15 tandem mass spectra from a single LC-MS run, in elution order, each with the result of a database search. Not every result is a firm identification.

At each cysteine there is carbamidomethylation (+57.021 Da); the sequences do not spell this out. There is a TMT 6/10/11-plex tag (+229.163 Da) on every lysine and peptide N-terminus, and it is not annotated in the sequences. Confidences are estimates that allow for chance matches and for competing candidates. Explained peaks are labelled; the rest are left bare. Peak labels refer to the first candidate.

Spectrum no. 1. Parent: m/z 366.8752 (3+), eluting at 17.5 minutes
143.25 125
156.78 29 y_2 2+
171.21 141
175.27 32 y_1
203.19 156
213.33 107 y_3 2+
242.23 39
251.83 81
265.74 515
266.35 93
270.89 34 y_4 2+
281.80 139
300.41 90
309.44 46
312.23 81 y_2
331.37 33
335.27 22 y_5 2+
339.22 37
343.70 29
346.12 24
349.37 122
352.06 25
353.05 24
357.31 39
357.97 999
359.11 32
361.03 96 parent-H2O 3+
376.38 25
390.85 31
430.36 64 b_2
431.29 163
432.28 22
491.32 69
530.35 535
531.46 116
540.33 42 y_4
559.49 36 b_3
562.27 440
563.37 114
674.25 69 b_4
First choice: SIEDLHR 80%; alternatively SLEDIHR 10%
Mass alone cannot separate the I and L versions.

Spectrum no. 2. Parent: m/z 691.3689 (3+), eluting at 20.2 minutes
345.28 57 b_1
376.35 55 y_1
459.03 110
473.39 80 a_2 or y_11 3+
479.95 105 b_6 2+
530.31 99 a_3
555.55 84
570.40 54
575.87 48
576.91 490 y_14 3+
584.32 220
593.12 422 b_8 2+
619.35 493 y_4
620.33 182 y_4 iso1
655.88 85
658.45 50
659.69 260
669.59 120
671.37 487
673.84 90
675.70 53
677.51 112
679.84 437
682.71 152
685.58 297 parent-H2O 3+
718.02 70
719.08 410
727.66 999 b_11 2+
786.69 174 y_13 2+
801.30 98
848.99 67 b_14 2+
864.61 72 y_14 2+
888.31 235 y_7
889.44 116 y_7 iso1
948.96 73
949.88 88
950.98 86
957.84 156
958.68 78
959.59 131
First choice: DRGPFRPEPGDGGEK 99%
PTMs: only the fixed ones | Theoretical neutral mass: 2071.0852 Da | Order not shown by the fragments: G3-R6, P7-E8, P9-D11, G12-E14

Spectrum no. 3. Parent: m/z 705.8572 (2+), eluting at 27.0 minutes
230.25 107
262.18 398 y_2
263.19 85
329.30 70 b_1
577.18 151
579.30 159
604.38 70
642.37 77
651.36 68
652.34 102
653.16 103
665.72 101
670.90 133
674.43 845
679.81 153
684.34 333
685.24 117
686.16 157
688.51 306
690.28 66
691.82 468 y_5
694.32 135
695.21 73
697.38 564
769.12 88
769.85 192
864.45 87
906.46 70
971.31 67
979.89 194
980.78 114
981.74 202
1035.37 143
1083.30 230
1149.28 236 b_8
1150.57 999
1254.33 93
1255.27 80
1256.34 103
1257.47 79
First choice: VTTSTWEDSR 90%
PTMs: only the fixed ones | Theoretical neutral mass: 1409.6990 Da | Order not shown by the fragments: T2-T5, W6-D8, S9-R10

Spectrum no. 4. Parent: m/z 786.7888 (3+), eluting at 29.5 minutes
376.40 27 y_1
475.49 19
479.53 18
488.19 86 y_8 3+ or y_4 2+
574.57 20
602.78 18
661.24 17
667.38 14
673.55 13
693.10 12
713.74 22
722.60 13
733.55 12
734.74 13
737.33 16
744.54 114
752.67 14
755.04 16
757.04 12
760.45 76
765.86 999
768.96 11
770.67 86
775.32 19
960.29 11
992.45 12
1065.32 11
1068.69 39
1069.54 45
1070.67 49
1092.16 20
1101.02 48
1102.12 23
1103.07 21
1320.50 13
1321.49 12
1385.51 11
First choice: KYM(+15.99)EENDQLKK 90%
PTMs: oxidation on M3 | Theoretical neutral mass: 2357.3436 Da | Order not shown by the fragments: K1-K10

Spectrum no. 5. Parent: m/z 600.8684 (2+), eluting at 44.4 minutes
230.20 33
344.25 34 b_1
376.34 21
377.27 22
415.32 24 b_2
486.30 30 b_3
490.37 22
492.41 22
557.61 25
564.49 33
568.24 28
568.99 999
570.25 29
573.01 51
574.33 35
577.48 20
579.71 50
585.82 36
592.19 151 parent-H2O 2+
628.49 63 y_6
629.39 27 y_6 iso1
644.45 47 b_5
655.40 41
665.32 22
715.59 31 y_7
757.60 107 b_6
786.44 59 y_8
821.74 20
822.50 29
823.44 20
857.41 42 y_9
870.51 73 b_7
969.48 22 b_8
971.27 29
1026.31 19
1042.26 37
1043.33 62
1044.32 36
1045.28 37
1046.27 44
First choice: NAASALLVGR 99%
PTMs: only the fixed ones | Theoretical neutral mass: 1199.7189 Da | Order not shown by the fragments: G9-R10

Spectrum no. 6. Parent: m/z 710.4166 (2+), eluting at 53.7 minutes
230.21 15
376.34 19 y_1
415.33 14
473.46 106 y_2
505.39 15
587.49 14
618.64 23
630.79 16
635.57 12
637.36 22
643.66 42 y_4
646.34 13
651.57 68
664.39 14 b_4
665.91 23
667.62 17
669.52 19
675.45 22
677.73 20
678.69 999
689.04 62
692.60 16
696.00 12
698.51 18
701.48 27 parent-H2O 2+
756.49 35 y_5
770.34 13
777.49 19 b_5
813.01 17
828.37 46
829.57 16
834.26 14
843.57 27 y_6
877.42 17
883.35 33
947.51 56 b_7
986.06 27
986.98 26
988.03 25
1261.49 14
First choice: AM(+15.99)ESIGLPK 90%
PTMs: oxidation on M2 | Theoretical neutral mass: 1418.8209 Da | Order not shown by the fragments: A1-E3, G6-L7

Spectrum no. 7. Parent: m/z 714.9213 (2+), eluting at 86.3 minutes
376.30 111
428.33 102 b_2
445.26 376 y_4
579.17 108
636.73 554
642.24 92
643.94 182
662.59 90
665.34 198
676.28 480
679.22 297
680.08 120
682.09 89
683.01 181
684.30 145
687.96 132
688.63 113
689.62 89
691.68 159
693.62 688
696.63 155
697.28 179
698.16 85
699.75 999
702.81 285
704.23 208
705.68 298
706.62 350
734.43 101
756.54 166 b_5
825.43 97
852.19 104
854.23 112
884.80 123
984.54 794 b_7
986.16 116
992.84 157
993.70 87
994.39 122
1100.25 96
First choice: VVTNLIDGVNR 90%
PTMs: only the fixed ones | Theoretical neutral mass: 1427.8299 Da | Order not shown by the fragments: V1-V2, T3-L5, I6-D7, G8-R11

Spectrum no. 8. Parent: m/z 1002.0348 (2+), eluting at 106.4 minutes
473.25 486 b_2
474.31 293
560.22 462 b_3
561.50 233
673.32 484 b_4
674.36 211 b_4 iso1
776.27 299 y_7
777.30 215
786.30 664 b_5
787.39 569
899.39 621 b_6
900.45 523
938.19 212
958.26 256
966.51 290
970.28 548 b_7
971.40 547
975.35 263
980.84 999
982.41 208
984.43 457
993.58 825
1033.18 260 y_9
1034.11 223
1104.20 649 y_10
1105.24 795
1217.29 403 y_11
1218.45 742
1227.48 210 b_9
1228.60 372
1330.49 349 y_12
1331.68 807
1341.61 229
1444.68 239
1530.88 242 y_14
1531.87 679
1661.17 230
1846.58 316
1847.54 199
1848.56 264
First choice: NESILLAQEISNEASR 90%
PTMs: only the fixed ones | Theoretical neutral mass: 2002.0534 Da | Order not shown by the fragments: N1-E2, Q8-E9, I10-R16

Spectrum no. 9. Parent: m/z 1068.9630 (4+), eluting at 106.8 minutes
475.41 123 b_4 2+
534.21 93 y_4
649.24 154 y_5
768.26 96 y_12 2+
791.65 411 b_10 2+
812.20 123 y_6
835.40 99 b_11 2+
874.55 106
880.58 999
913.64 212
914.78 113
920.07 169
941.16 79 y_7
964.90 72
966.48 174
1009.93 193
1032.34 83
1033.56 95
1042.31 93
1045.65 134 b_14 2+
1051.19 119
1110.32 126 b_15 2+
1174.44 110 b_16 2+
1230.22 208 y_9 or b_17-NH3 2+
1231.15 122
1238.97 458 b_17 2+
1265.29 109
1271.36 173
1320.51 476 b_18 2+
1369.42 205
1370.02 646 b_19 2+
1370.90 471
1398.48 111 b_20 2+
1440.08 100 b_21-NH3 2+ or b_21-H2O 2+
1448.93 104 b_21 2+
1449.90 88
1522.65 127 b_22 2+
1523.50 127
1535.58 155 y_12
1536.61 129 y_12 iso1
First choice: CTTKPSEATFSCTCEEQYVGTFCEEYDACQR 99%
PTMs: only the fixed ones | Theoretical neutral mass: 4271.8256 Da | Order not shown by the fragments: C1-K4, P5-F10, C12-C14, C23-E24, A28-R31

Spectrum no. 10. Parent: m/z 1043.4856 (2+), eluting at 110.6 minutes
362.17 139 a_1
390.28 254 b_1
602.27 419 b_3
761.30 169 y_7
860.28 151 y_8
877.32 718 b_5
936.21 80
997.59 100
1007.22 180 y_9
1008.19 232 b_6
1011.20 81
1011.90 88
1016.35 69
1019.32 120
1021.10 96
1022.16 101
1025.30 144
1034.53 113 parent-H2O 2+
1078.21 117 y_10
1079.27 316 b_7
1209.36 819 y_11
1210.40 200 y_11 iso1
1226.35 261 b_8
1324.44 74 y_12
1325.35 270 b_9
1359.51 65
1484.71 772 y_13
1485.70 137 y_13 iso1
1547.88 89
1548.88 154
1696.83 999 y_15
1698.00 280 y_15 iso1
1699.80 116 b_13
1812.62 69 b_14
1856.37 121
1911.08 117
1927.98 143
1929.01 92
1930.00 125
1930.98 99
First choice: CPDCDMAFVTSGELVR 99%
PTMs: only the fixed ones | Theoretical neutral mass: 2084.9532 Da | Order not shown by the fragments: P2-D3, T10-E13, V15-R16

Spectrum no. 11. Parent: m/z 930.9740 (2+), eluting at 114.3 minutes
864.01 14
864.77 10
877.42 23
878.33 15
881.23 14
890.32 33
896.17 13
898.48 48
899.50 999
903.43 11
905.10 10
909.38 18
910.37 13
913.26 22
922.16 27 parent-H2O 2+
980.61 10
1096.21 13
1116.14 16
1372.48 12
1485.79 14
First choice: M(+15.99)LFETLTCSSGTLR 60%

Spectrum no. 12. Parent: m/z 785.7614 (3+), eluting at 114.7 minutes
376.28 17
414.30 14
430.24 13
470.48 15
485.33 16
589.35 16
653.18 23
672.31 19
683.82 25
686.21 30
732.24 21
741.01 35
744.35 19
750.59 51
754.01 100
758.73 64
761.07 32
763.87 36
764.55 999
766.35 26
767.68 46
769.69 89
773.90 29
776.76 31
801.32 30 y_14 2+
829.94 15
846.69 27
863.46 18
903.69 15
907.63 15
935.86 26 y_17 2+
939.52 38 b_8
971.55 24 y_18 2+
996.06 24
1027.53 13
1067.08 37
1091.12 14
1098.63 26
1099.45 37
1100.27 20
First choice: ALAGPDQGITEILM(+15.99)NRPSAR 90%
PTMs: oxidation on M14 | Theoretical neutral mass: 2354.2579 Da | Order not shown by the fragments: A1-L2, G4-D6, Q7-G8, I9-R20

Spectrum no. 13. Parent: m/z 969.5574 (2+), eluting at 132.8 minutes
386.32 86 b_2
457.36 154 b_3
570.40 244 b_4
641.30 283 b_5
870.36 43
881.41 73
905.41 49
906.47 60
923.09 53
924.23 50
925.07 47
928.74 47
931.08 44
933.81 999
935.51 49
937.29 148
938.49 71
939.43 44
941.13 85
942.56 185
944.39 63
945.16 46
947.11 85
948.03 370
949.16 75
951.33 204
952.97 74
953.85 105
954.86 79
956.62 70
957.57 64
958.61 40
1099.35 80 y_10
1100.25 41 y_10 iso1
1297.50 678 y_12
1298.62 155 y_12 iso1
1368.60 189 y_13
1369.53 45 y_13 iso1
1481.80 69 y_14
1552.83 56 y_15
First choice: GVALAPTPSAVVCTLPR 90%
PTMs: only the fixed ones | Theoretical neutral mass: 1937.0971 Da | Order not shown by the fragments: G1-V2, P6-T7, P8-R17

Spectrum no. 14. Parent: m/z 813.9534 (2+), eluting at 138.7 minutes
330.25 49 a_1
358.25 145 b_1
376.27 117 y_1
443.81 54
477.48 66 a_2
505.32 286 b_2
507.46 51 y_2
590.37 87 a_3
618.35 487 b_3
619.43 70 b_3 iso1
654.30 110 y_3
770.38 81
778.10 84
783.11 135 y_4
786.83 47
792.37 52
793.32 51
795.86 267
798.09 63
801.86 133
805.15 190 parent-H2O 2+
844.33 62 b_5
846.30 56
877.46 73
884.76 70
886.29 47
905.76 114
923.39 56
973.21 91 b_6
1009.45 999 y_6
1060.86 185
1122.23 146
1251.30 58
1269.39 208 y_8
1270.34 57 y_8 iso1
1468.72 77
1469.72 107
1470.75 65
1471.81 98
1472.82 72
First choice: QFLPEEFMK 99%
PTMs: only the fixed ones | Theoretical neutral mass: 1625.8893 Da | Order not shown by the fragments: P4-E5

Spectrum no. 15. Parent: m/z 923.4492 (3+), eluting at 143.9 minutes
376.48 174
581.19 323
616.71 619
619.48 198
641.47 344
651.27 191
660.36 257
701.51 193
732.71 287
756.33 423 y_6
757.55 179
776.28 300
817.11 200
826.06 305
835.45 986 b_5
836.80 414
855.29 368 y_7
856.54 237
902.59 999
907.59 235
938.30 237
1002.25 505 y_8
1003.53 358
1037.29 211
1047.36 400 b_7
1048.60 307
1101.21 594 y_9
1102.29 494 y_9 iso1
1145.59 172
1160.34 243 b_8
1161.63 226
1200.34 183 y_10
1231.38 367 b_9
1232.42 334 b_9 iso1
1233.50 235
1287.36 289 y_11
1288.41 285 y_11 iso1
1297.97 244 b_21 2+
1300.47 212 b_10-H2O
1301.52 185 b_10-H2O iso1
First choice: EFLSEPDLASYSVVM(+15.99)VDEAHER 99%
PTMs: oxidation on M15 | Theoretical neutral mass: 2767.3214 Da | Order not shown by the fragments: E1-E5, P6-D7, S10-Y11, D17-E21

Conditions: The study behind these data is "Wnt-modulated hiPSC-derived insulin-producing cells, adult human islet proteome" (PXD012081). Source species: Homo sapiens. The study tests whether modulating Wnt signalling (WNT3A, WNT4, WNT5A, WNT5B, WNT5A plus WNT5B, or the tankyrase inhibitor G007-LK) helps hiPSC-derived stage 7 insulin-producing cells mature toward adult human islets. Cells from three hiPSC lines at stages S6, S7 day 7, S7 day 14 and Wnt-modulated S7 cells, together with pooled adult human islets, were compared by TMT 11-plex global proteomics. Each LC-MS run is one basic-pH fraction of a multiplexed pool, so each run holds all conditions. Conditions of this sample: run type: fraction series; material: hiPSC-derived pancreatic endocrine cells and adult pancreatic islets (mixed in TMT pool); extract: basic pH reversed-phase peptide fraction. The peptides come from proteins digested with trypsin. Instrument = Orbitrap Fusion; fragmentation = CID. Fragment masses are of low resolution, good to about 0.5 m/z.